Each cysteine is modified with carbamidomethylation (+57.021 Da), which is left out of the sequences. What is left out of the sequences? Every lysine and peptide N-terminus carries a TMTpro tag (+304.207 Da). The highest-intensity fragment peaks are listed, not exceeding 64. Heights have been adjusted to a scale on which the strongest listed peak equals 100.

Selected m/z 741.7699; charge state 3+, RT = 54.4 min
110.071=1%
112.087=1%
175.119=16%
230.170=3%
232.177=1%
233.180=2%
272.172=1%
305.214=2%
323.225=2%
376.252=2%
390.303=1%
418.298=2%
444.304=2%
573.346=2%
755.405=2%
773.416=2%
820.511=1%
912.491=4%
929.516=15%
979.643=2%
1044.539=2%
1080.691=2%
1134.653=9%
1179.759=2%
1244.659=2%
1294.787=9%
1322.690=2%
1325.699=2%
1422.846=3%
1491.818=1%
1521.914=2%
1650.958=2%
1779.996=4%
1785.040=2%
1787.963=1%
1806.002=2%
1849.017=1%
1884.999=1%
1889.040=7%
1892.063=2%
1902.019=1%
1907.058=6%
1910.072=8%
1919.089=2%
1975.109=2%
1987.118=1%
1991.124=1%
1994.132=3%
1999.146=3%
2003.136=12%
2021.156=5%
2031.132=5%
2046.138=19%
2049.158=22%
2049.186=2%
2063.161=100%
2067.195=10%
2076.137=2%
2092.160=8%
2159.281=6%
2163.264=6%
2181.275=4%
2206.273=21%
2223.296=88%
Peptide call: IKETVDQVEELRR
Confidence: 99%
Modifications: only the fixed ones
Calculated mass: 2222.2880 Da
Precursor mass error: -0.0 ppm
Share of listed intensity explained: 36%
Backbone bonds with an ion: 10 of 12
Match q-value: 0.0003
Residues whose order the peaks leave open: K2-E3, L11-R12
Fragment matches:
immonium R-NH3 112.087
y1 175.119
intact tag 305.214
a1 390.303
b1 418.298
y3 444.304
y4 573.346
y7-NH3 912.491
y7 929.516
b3 979.643
y8 1044.539
b4 1080.691
b5 1179.759
y10 1244.659
b6 1294.787
b7 1422.846
b8 1521.914
b9 1650.958
b10 1779.996
y12 1806.002
b12 2049.186
precursor 2223.296

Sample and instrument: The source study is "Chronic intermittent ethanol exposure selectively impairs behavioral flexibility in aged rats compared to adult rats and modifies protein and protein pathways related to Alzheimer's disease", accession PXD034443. Organism(s): Rattus norvegicus. The sample: material: hippocampus; time: aged (70 weeks old at start); tmt mix: ethanol gavage and water gavage rats; fraction: 2. Proteolytic enzyme: trypsin. Data were collected on Q Exactive HF.